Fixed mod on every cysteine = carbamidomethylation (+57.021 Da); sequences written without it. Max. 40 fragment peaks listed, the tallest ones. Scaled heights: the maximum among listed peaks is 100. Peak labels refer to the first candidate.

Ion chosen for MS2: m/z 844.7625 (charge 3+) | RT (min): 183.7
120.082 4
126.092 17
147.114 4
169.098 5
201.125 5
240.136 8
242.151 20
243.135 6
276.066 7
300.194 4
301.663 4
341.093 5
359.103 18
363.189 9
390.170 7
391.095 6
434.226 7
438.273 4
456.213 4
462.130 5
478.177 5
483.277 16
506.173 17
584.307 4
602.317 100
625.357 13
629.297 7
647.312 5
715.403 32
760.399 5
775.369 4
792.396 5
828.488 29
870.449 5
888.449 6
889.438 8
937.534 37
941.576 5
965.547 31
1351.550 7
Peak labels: y1+ = 147.114, y3+ = 363.189, y4+ = 434.226, y6+ = 602.317, y6++ = 301.663, y7+ = 715.403, y8+ = 828.488, y9+ = 941.576, b2+ = 242.151, b7+ = 775.369, b8+ = 888.449, y6-H2O+ = 584.307, int(PA) = 169.098, int(SI) = 201.125, int(PAA) = 240.136, int(LE) = 243.135, int(DC) = 276.066, int(PYE) = 390.170, int(DCD) = 391.095, int(PAASE) = 456.213, int(ADCD) = 462.130
Candidate: (+42.01)-AKPYEGSILEADCDILIPAASEK (prob. 90%)
Modified residues: acetylation on the N-terminus | Chemical formula: C111H178N26O39S | Precursor error: +7.6 ppm | Matched intensity: 57% | Backbone bonds with an ion: 10 of 22 | Species: Homo sapiens | Residues whose order the peaks leave open: A1-K2, P3-S7, L9-D14, P18-A19, S21-E22

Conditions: The sample was prepared from Homo sapiens. Conditions of this sample: method: Q Exactive, LC-MS/MS. Protease for the digest: trypsin. The experiment used HCD for fragmentation.